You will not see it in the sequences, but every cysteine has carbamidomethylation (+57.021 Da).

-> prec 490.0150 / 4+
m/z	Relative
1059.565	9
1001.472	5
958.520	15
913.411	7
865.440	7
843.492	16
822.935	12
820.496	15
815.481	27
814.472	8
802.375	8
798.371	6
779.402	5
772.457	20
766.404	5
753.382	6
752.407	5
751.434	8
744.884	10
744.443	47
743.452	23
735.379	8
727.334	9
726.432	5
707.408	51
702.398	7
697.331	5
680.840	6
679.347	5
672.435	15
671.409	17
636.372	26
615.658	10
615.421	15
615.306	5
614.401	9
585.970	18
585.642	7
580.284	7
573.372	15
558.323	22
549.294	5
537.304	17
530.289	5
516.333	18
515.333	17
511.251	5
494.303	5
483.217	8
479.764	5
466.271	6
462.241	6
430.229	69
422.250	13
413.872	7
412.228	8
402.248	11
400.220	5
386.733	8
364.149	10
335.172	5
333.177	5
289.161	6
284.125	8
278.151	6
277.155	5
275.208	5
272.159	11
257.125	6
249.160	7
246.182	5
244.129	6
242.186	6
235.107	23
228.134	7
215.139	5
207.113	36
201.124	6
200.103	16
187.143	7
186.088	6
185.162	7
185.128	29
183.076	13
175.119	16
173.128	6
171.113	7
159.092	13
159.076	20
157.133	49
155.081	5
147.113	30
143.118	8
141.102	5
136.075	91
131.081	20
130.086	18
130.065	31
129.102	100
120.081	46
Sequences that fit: {"IAQGVKDWTDATLKPGEK": "99%"}
Formula: C87H141N23O28
Calculated monoisotopic mass: 1956.0316 Da
Error: -0.4 ppm
Intensity explained: 34%
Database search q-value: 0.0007
Peak annotations: 147.113 = y1 +K; 333.177 = y3 +GE; 430.229 = y4 +P; 558.323 = y5 +K; 671.409 = y6 +L; 772.457 = y7 +T; 386.733 = y7(2+); 843.492 = y8 +A; 422.250 = y8(2+); 958.520 = y9 +D; 479.764 = y9(2+); 1059.565 = y10 +T; 530.289 = y10(2+); 680.840 = y12(2+) +DW; 744.884 = y13(2+) +K; 822.935 = y15(2+) +GV; 185.128 = b2 +IA; 129.102 = y1-H2O; 130.086 = y1-NH3; 157.133 = a2; 257.125 = AQG internal; 284.125 = PGE internal; 400.220 = GVKD internal; 159.092 = imm W

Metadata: Proteins were digested with trypsin. The measurements used Q Exactive HF as the mass spectrometer and HCD for fragmentation.